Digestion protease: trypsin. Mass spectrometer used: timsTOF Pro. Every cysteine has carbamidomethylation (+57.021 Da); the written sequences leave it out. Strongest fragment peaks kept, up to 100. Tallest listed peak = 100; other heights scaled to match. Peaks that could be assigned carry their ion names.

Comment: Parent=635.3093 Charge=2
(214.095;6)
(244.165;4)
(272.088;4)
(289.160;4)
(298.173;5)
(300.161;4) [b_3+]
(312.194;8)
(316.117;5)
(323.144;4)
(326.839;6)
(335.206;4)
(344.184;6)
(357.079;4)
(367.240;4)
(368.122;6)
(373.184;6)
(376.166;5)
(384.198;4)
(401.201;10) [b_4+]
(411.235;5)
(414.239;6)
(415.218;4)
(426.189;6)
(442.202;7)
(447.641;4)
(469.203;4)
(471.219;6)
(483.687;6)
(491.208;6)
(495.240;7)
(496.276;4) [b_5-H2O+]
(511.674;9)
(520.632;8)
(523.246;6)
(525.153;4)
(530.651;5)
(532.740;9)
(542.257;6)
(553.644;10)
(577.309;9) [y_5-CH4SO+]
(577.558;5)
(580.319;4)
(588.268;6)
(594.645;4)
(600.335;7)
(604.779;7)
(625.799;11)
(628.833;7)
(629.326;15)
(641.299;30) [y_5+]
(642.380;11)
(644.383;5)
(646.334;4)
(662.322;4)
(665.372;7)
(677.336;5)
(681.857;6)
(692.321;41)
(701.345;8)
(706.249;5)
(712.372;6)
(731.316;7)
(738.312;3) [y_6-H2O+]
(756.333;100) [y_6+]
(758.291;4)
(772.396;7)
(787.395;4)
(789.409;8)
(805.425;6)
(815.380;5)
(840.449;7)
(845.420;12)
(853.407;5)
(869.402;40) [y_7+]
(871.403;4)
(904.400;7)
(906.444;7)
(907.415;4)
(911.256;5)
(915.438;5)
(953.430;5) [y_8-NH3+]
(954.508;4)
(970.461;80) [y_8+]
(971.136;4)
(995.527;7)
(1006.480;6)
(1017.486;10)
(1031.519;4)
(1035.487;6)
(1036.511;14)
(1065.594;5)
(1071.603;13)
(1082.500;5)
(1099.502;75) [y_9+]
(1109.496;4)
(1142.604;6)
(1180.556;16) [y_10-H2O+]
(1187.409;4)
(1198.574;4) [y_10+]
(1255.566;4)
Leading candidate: AVETIDFM(ox)TAR
ID confidence: almost certain
Modifications: oxidation on M8
Elemental formula: C54H88N14O19S
Precursor error: -2.4 ppm
Bonds covered: 6 of 10
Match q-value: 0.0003
Measured neutral mass: 1268.604 Da